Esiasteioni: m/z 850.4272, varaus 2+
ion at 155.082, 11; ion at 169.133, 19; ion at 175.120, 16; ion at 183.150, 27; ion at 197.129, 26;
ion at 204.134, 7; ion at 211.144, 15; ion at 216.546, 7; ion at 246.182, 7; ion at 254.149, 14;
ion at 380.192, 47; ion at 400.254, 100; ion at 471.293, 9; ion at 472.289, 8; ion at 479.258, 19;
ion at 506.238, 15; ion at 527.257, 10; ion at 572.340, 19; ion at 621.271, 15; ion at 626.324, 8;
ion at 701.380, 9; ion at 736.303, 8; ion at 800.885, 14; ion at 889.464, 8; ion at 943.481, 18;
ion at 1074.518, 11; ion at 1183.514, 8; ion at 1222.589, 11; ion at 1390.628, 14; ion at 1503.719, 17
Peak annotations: none made
Leading candidate: unassigned
Observed mass: 1698.840 Da

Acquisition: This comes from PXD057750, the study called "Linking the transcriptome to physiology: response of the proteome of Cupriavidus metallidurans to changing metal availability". The sample analysed here came from Cupriavidus metallidurans CH34. Protein digestion was performed with trypsin. Instrument and fragmentation method: Orbitrap Exploris 480, HCD.